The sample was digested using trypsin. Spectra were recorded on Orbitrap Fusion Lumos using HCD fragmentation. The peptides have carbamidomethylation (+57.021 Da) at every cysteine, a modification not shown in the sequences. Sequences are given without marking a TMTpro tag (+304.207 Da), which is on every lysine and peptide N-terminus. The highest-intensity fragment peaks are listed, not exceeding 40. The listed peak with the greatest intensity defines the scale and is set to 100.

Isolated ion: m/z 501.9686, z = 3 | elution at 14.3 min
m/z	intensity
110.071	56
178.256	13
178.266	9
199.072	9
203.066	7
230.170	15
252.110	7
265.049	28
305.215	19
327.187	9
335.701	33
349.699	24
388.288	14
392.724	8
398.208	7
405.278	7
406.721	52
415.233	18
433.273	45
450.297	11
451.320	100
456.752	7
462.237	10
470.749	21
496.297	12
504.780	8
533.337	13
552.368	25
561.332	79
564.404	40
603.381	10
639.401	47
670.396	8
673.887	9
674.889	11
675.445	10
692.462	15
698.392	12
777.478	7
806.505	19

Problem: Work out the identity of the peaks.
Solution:
ion	m/z
y1+ +K	451.32
y2+ +L	564.40
y3+ +Q	692.46
y4+ +N	806.51
b1+ +Q	433.27
b2+ +Q	561.33
b3+ +H	698.39
b3++	349.70
b4++ +N	406.72
b5++ +Q	470.75
b4-NH3++	398.21
b5-NH3++	462.24
a1+	405.28
a2+	533.34
a3+	670.40
precursor-NH3+++	496.30
int(HN)	252.11
imm H	110.07
tag ion	305.22

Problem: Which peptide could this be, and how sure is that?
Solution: QQHNQLK
P(correct): 0.99